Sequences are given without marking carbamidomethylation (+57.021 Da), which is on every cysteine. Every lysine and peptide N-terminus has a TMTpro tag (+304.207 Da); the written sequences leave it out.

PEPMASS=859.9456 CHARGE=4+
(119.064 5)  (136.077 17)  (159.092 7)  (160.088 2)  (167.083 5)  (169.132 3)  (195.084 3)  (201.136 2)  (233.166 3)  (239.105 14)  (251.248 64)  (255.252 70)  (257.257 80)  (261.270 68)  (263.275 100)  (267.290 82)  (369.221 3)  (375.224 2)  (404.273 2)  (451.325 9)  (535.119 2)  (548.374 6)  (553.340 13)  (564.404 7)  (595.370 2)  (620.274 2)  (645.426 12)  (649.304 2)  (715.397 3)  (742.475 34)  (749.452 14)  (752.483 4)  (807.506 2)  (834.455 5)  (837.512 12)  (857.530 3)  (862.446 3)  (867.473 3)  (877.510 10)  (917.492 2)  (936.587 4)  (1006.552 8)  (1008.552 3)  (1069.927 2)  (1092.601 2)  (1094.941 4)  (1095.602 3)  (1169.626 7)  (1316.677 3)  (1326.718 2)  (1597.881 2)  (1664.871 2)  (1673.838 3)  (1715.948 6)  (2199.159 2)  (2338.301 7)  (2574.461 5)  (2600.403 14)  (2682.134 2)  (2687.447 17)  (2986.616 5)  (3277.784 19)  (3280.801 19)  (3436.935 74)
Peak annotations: [(136.08, "immonium Y"), (451.33, "y1+"), (548.37, "y2+"), (645.43, "y3+"), (742.48, "y4+"), (749.45, "b4+"), (877.51, "b5+"), (1006.55, "b6+"), (1169.63, "b7+"), (1316.68, "b8+"), (1673.84, "b11+")]
Putative IDs:
#1 TFPVQEYFLEDCIQMTQFIPPPK (confidence 99%)
Mods: only the fixed ones
Theoretical neutral mass: 3435.7744 Da
Error: -6.1 ppm
Intensity explained: 14%
Backbone bonds with an ion: 10 of 22
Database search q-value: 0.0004
Measured neutral mass: 3435.753 Da
Order taken from the database: T1-V4, L9-D11, C12-I19

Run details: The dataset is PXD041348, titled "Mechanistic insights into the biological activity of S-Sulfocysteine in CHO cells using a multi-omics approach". Sample: Cricetulus griseus. The sample: run type: fraction series; strain: CHO-K1 GS; material: cells; extract: tryptic peptides, high pH reversed-phase fraction; fraction: fraction 1. Digest: trypsin. Instrument used: timsTOF Pro.